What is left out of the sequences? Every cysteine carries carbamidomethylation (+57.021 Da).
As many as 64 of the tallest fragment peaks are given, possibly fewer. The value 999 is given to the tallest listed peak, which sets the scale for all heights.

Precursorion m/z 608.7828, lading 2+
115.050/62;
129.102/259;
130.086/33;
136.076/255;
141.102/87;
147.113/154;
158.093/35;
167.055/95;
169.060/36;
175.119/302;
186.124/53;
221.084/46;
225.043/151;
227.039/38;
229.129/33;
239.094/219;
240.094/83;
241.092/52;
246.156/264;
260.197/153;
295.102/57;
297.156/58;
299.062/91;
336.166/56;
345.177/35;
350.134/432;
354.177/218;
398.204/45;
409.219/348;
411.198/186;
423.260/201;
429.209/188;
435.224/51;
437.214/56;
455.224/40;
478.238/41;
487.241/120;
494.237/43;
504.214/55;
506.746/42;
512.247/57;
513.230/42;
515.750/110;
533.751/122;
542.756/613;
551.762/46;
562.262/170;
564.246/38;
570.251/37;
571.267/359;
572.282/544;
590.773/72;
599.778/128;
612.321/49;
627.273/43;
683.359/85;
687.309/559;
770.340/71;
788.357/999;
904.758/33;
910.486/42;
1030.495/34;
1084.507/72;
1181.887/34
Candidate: EGK[GG]TDYYAR
Assignment confidence: confident, 99%
Mods: a diglycine remnant of ubiquitin on K3
Intensity explained: 47%
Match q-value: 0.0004
From protein: 60s ribosomal protein l5 (A0A0F7SHW7)
Position in protein: 25-33
Order taken from the database: E1-G2
Fragment matches: 788.357: y6+, 687.309: y5+, 572.282: y4+, 409.219: y3+, 175.119: y1+, 246.156: y2+, 136.076: Imm-Y, 429.209: b3+, 411.198: b3-H2O+, 599.778: precursor-H2O++, 515.750: y7++, 770.340: y6-H2O+, 512.247: b4-H2O+, 627.273: b5-H2O+, 506.746: y7-H2O++, 513.230: b4-NH3+, 169.060: b2-H2O+, 158.093: y1-NH3+, 1030.495: y7+, 229.129: y2-NH3+

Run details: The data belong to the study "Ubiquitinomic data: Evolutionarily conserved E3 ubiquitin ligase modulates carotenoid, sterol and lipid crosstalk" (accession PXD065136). Taxonomy: Phaffia rhodozyma. Proteins were cut into peptides with trypsin. The peptide ions were fragmented by HCD; the mass spectrometer was Q Exactive HF-X.